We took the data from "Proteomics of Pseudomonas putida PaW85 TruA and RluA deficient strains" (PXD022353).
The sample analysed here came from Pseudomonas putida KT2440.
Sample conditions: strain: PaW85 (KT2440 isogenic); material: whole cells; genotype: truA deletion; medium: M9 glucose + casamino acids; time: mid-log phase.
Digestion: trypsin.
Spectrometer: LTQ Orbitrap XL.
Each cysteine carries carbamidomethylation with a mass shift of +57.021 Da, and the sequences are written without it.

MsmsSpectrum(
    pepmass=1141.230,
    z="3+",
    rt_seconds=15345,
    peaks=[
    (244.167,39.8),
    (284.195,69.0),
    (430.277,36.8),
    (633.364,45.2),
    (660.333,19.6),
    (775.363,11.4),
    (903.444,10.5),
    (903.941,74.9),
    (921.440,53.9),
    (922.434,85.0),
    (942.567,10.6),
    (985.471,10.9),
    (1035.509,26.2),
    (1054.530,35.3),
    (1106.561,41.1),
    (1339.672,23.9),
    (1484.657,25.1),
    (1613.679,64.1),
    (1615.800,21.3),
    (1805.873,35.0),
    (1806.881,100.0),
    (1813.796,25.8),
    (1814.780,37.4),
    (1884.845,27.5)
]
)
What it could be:
1) WLAQQAENLGVEIYPGFAAQEALFDDN[Deamidated]GVVR | 0.90
Modified residues: deamidation on N27; Formula: C155H229N39O49; Monoisotopic mass: 3420.6626 Da; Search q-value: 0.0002; Protein's organism: Pseudomonas putida
Annotation:
m/z 430.277: y4
m/z 660.333: y6
m/z 775.363: y7
m/z 903.941: y17^2+
m/z 922.434: y8
m/z 985.471: y18^2+
m/z 1035.509: y9
m/z 1054.530: b9
m/z 1106.561: y10
m/z 1339.672: b12
m/z 1615.800: b14
m/z 1806.881: y17